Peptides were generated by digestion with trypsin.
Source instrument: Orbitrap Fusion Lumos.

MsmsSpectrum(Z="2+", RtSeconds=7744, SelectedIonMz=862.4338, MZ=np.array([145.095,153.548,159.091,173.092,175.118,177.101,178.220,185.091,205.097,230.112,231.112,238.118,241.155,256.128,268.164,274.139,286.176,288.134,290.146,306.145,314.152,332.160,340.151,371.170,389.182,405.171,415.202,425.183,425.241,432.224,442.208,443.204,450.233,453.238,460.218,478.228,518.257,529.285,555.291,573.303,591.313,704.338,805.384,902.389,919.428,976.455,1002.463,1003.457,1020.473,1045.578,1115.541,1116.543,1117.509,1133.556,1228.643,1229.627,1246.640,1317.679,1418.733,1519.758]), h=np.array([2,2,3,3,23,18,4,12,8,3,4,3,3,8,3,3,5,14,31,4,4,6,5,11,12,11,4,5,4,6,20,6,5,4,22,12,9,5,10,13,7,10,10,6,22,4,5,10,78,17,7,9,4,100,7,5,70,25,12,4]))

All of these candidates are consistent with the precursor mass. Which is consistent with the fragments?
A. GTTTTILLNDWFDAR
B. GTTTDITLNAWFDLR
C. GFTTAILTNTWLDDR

Best fit: C
Matching the b and y ions to the spectrum gives 1 for A, 1 for B and 18 for C.

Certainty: secure, 99%
Peak labels: 145.095 [int(TA-28)], 159.091 [imm(W)], 173.092 [int(TA)], 175.118 [y1], 177.101 [a2], 205.097 [b2], 256.128 [int(TTA-18)], 268.164 [int(TAI-18)], 274.139 [int(TTA)], 286.176 [int(TAI)], 288.134 [b3-18], 290.146 [y2], 306.145 [b3], 389.182 [b4-18], 405.171 [y3], 450.233 [a5], 460.218 [y7^2], 478.228 [b5], 518.257 [y4], 573.303 [b6-18], 591.313 [b6], 704.338 [y5], 805.384 [y6], 902.389 [y7-17], 919.428 [y7], 1002.463 [y8-18], 1003.457 [y8-17], 1020.473 [y8], 1115.541 [y9-18], 1116.543 [y9-17], 1133.556 [y9], 1228.643 [y10-18], 1229.627 [y10-17], 1246.640 [y10], 1317.679 [y11], 1418.733 [y12], 1519.758 [y13]